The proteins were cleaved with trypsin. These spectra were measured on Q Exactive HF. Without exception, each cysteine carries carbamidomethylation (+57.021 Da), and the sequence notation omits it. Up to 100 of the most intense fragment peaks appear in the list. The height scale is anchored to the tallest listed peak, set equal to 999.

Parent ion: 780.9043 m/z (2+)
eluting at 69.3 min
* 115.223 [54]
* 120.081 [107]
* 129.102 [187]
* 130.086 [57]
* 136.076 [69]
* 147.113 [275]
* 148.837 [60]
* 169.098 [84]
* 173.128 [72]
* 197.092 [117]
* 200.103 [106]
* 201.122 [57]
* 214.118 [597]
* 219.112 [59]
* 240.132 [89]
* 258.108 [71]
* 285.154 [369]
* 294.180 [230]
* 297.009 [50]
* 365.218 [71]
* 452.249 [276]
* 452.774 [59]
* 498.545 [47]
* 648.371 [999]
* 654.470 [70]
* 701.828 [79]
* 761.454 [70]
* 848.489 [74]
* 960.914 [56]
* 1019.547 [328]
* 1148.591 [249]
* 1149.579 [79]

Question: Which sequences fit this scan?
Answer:
  VNAQEGNSLPVSAFK: 99%

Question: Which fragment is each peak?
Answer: 147.113: y1 | 294.180: y2 | 365.218: y3 | 452.249: y4 | 648.371: y6 | 761.454: y7 | 848.489: y8 | 1019.547: y10 | 1148.591: y11 | 214.118: b2 | 285.154: b3 | 129.102: y1-H2O | 130.086: y1-NH3 | 197.092: b2-NH3 | 173.128: internal SL-CO | 200.103: internal AQ | 201.122: internal SL | 219.112: internal AF | 258.108: internal QE | 120.081: F immonium

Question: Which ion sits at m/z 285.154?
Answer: The peak at m/z 285.154 is the ion b3, which here means the first 3 residues (VNA), charge 1+.

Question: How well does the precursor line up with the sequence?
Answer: Taking 780.9045 as the calculated m/z, the error equals -0.2 ppm.

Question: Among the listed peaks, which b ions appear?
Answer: b2 and b3.

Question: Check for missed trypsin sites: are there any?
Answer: No missed sites.